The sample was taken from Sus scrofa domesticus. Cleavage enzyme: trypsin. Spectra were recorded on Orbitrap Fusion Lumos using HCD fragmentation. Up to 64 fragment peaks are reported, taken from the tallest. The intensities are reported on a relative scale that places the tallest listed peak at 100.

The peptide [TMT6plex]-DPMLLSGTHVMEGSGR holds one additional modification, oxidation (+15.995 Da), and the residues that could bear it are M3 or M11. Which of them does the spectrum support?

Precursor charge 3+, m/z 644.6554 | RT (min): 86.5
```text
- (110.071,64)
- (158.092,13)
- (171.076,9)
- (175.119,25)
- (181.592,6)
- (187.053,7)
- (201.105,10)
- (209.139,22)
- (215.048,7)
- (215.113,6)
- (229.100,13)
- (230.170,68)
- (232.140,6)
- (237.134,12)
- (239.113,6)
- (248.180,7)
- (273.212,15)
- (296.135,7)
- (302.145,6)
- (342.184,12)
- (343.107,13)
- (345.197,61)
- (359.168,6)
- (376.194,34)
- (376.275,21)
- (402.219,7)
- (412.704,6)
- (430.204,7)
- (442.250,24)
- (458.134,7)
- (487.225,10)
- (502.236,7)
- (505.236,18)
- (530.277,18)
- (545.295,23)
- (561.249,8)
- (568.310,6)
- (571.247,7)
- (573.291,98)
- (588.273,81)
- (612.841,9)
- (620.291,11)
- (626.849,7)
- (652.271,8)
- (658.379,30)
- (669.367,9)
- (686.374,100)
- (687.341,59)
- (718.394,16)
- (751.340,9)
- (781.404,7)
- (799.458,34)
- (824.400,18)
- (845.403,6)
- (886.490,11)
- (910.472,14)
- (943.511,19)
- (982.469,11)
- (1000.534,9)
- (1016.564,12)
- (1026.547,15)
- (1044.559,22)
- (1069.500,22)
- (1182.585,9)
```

b3 at 573.291, b4 at 686.374 and b5 at 799.458 can be explained by M11 but not by M3. site: M11 | peptide: [TMT6plex]-DPMLLSGTHVM[Oxidation]EGSGR.

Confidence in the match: confident
Annotation: 175.119 (y1 +R); 232.140 (y2 +G); 376.194 (y4 +GS); 505.236 (y5 +E); 652.271 (y6 +M[Oxidation]); 751.340 (y7 +V); 345.197 (b1 +[TMT6plex]-D); 442.250 (b2 +P); 573.291 (b3 +M); 686.374 (b4 +L); 799.458 (b5 +L); 886.490 (b6 +S); 943.511 (b7 +G); 1044.559 (b8 +T); 158.092 (y1-NH3); 215.113 (y2-NH3); 302.145 (y3-NH3); 359.168 (y4-NH3); 487.225 (y5-H2O); 588.273 (y6-CH4SO); 687.341 (y7-CH4SO); 824.400 (y8-CH4SO); 982.469 (y10-CH4SO); 1069.500 (y11-CH4SO); 1182.585 (y12-CH4SO); 1026.547 (b8-H2O); 545.295 (a3); 658.379 (a4); 1016.564 (a8); 201.105 (internal-PM-CO); 209.139 (internal-HV-CO); 229.100 (internal-PM); 237.134 (internal-HV); 239.113 (internal-TH); 296.135 (internal-GTH); 342.184 (internal-PML); 110.071 (H immonium); 230.170 (tag ion)